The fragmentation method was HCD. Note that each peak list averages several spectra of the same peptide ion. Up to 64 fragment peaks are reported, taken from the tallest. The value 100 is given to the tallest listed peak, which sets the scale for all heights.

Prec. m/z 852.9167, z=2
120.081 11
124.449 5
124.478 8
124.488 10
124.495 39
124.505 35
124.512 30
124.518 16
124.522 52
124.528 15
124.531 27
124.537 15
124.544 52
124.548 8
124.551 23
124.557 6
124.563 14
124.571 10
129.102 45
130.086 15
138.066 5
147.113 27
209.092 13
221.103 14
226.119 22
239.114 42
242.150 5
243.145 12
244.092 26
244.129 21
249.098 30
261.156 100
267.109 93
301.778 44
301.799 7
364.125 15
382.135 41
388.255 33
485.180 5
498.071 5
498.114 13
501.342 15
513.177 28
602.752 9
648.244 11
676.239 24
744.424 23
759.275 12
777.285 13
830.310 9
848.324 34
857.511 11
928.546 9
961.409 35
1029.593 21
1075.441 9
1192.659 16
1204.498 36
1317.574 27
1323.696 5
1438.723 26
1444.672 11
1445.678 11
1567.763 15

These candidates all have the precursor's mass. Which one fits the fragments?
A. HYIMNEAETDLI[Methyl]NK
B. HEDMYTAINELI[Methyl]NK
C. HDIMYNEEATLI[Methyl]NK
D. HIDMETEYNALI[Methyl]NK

(B)
Count of matched b and y ions: 9 for A, 24 for B, 9 for C and 9 for D.

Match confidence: 99%
Fragment annotation: 147.113 (y1+ +K), 261.156 (y2+ +N), 388.255 (y3+ +I[Methyl]), 501.342 (y4+ +L), 744.424 (y6+ +NE), 857.511 (y7+ +I), 928.546 (y8+ +A), 1029.593 (y9+ +T), 1192.659 (y10+ +Y), 1323.696 (y11+ +M), 1438.723 (y12+ +D), 1567.763 (y13+ +E), 267.109 (b2+ +HE), 382.135 (b3+ +D), 513.177 (b4+ +M), 676.239 (b5+ +Y), 777.285 (b6+ +T), 848.324 (b7+ +A), 961.409 (b8+ +I), 1075.441 (b9+ +N), 1204.498 (b10+ +E), 602.752 (b10++), 1317.574 (b11+ +L), 1444.672 (b12+ +I[Methyl]), 129.102 (y1-H2O+), 130.086 (y1-NH3+), 243.145 (y2-H2O+), 244.129 (y2-NH3+), 249.098 (b2-H2O+), 364.125 (b3-H2O+), 759.275 (b6-H2O+), 830.310 (b7-H2O+), 239.114 (a2+), 485.180 (a4+), 648.244 (a5+), 242.150 (internal I[Methyl]N), 244.092 (internal NE), 1445.678 (b12+ M+1)